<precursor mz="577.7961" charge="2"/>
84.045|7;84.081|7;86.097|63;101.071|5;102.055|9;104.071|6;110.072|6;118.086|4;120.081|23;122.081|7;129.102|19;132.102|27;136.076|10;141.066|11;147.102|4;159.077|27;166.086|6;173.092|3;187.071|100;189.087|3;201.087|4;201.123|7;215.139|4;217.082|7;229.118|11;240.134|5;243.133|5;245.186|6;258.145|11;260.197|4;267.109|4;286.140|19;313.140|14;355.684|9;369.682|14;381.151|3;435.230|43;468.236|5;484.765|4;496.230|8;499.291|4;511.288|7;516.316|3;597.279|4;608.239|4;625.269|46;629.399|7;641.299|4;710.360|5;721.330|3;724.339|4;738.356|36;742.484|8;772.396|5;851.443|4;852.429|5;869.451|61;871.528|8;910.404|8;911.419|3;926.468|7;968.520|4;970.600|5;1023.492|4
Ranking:
- GEVPFNHEIL - 99%
Precursor mass error: +0.8 ppm
Bond coverage: 6 of 9
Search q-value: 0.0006
Protein's organism: Homo sapiens
Ion assignments:
84.045|7 "imm. E-H2O";84.081|7 "?";86.097|63 "imm. L/I";101.071|5 "?";102.055|9 "imm. E";104.071|6 "?";110.072|6 "imm. H";118.086|4 "?";120.081|23 "imm. F";122.081|7 "?";129.102|19 "?";132.102|27 "y1";136.076|10 "?";141.066|11 "?";147.102|4 "?";159.077|27 "a2";166.086|6 "?";173.092|3 "?";187.071|100 "b2";189.087|3 "?";201.087|4 "?";201.123|7 "internal-EV-CO";215.139|4 "internal-EI-CO";217.082|7 "?";229.118|11 "internal-EV";240.134|5 "?";243.133|5 "internal-EI";245.186|6 "y2";258.145|11 "a3";260.197|4 "?";267.109|4 "internal-HE";286.140|19 "b3";313.140|14 "?";355.684|9 "?";369.682|14 "?";381.151|3 "internal-NHE";435.230|43 "y7²⁺";468.236|5 "?";484.765|4 "y8²⁺";496.230|8 "internal-PFNH";499.291|4 "?";511.288|7 "y4";516.316|3 "?";597.279|4 "?";608.239|4 "?";625.269|46 "internal-PFNHE";629.399|7 "?";641.299|4 "?";710.360|5 "?";721.330|3 "?";724.339|4 "?";738.356|36 "internal-PFNHEI";742.484|8 "?";772.396|5 "y6";851.443|4 "y7-H2O";852.429|5 "y7-NH3";869.451|61 "y7";871.528|8 "?";910.404|8 "b8";911.419|3 "?";926.468|7 "?";968.520|4 "y8";970.600|5 "?";1023.492|4 "b9"

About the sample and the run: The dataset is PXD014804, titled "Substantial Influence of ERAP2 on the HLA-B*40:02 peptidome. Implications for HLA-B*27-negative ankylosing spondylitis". Sample: Homo sapiens. Experimental condition: strain: HMy2.C1R transfected with HLA-B*40:02; material: B lymphoblastoid cells; extract: HLA class I-bound peptides (W6/32 immunoaffinity, acid elution). The spectra come from peptides that were not subjected to protease digestion. Which instrument and fragmentation? Q Exactive and HCD.